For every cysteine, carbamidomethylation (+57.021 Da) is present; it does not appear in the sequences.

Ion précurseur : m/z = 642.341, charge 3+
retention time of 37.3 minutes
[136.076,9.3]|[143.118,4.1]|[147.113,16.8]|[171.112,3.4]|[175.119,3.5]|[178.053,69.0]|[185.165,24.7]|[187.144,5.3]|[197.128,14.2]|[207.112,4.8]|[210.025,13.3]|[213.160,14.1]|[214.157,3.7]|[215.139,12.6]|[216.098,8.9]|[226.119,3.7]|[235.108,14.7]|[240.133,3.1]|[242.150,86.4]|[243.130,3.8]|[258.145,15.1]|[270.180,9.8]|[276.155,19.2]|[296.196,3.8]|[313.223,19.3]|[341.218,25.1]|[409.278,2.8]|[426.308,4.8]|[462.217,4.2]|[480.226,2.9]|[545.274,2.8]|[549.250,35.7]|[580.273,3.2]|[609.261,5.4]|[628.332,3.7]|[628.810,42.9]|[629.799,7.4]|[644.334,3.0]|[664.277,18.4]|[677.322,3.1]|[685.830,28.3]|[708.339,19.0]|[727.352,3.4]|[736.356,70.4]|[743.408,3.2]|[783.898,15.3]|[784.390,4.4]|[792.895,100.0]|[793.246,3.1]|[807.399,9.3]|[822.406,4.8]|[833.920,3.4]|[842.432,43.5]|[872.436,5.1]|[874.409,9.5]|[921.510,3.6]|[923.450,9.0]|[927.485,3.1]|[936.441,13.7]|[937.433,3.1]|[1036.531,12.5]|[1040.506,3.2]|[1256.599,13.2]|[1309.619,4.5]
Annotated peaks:
147.113: y1
276.155: y2
462.217: y4
549.250: y5
664.277: y6
874.409: y8
1256.599: y11
628.810: y11++
685.830: y12++
736.356: y13++
792.895: y14++
842.432: y15++
927.485: y17++
242.150: b3
341.218: b4
258.145: y2-H2O
677.322: y12-NH3++
727.352: y13-H2O++
783.898: y14-H2O++
784.390: y14-NH3++
833.920: y15-NH3++
214.157: a3
313.223: a4
143.118: internal GL-CO
171.112: internal GL
185.165: internal LV-CO
187.144: internal LT-CO
197.128: internal LT-H2O
213.160: internal LV
215.139: internal LT
216.098: internal TN
270.180: internal GLV
Proposed peptides:
1. AGLVLTNPERPIN[+0.9840]SGEEK | 0.90
Theoretical neutral mass: 1923.9902 Da
From protein: Glycine amidinotransferase (RAM_32010, A0A9R0P264)
Position in protein: 258-275
Taxon: Amycolatopsis mediterranei
Observed mass: 1924.001 Da

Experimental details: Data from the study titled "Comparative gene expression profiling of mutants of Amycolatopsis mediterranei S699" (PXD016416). Sampled organism(s): Amycolatopsis mediterranei S699. Conditions of this sample: material: cells. Peptides were generated by digestion with trypsin. The instrument in this experiment was Q Exactive.